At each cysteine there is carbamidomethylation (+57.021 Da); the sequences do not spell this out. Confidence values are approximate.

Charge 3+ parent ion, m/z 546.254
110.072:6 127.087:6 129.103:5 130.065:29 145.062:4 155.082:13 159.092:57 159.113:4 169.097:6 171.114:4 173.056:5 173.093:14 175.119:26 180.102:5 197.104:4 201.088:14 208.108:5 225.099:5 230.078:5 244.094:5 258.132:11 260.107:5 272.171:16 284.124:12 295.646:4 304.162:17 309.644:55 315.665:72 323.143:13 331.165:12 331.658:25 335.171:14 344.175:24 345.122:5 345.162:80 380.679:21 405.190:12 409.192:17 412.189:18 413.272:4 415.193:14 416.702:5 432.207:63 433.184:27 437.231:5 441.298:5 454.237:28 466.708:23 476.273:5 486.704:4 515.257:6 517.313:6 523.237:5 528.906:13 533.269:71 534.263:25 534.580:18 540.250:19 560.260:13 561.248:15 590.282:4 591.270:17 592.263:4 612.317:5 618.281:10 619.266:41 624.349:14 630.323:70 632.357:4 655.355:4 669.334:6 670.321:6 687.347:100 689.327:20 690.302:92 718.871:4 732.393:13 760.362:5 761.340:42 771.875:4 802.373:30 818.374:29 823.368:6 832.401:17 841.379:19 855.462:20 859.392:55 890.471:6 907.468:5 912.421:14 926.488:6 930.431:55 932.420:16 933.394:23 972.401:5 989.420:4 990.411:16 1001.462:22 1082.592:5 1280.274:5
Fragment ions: y1+ +R (175.119) | y2+ +E (304.162) | y4+ +TQ (533.269) | y5+ +P (630.323) | y5++ (315.665) | y6+ +G (687.347) | y6++ (344.175) | y7+ +D (802.373) | y8+ +G (859.392) | y9+ +A (930.431) | y10+ +A (1001.462) | y3-NH3+ (415.193) | y4-H2O+ (515.257) | y4-H2O++ (258.132) | y5-H2O+ (612.317) | y6-H2O+ (669.334) | y6-NH3+ (670.321) | y6-H2O++ (335.171) | y8-H2O+ (841.379) | y9-H2O+ (912.421) | b2-H2O+ (208.108) | b4-NH3+ (433.184) | b5-H2O+ (618.281) | b5-NH3+ (619.266) | b5-H2O++ (309.644) | b6-NH3+ (690.302) | b6-H2O++ (345.162) | b7-H2O+ (760.362) | b7-NH3+ (761.340) | b7-H2O++ (380.679) | b8-H2O++ (409.192) | b9-NH3+ (933.394) | b9-H2O++ (466.708) | b10-H2O+ (989.420) | b10-NH3+ (990.411) | parent-H2O+++ (540.250) | int. GP-CO (127.087) | int. GD-CO (145.062) | int. GP (155.082) | int. GD (173.056) | int. SH-CO (197.104) | int. SH (225.099) | int. GDG (230.078) | int. AGD (244.094) | immonium H (110.072) | immonium W (159.092)
What it could be:
- QPSHWAAGDGPTQER	99%
Calculated monoisotopic mass: 1635.7390 Da | Cleavages seen: 9 of 14 | Protein match: Baculoviral IAP repeat-containing protein 7 (BIRC7, Q96CA5) | Protein's organism: Homo sapiens | Neutral mass: 1635.740 Da

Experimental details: The sample was prepared from Homo sapiens. Fragmentation was carried out by HCD.